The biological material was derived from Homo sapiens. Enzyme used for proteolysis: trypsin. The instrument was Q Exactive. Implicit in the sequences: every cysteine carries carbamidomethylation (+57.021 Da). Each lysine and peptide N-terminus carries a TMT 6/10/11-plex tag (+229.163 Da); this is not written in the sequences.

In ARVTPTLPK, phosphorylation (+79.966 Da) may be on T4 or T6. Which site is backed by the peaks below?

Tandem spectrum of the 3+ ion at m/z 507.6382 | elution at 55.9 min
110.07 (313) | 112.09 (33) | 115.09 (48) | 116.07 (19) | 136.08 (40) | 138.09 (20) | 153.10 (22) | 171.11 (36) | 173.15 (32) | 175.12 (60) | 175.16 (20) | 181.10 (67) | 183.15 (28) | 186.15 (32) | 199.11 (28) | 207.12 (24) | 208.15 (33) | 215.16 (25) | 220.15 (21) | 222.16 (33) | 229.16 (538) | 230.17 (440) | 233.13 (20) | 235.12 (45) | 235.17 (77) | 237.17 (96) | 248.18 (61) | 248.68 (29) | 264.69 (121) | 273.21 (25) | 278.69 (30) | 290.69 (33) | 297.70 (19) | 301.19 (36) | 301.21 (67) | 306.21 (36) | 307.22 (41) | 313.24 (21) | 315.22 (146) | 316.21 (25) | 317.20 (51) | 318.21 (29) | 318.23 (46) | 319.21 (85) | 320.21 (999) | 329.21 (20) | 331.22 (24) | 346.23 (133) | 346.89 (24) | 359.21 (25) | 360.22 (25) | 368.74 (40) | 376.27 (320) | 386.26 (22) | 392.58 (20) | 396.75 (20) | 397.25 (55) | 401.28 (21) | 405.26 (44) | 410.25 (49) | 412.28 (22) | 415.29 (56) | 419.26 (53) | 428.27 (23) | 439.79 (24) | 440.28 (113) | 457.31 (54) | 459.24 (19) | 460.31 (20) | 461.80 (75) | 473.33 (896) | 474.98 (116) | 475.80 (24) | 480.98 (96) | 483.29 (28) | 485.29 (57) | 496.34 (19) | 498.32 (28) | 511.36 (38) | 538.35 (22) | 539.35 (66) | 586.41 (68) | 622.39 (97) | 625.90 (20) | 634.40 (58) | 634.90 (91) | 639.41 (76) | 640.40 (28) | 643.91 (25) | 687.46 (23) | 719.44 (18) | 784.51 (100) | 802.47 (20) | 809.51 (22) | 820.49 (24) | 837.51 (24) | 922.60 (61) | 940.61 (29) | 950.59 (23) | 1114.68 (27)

It sits on T4: ARVT[+79.9663]PTLPK. The observation of y4 at 687.46 and y5 at 784.51 is consistent with T4 and inconsistent with T6.

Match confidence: almost certain
Peak assignments:
m/z 320.21: b4-H3PO4++
m/z 473.33: y2
m/z 229.16: b2++
m/z 230.17: whole tag
m/z 376.27: y1
m/z 474.98: parent-H3PO4+++
m/z 440.28: b2-NH3
m/z 784.51: y5
m/z 237.17: y2++
m/z 639.41: b4-H3PO4
m/z 586.41: y3
m/z 181.10: internal-PT-H2O
m/z 301.21: b1
m/z 539.35: b3-NH3
m/z 457.31: b2
m/z 419.26: b6-H3PO4++
m/z 368.74: b5-H3PO4++
m/z 171.11: internal-PT-CO
m/z 112.09: imm(R-NH3)
m/z 278.69: b3++
m/z 199.11: internal-PT
m/z 273.21: a1
m/z 475.80: b7-H3PO4++
m/z 837.51: b6-H3PO4
m/z 950.59: b7-H3PO4
m/z 687.46: y4
m/z 220.15: b2-H2O++
m/z 459.24: b6-H2O++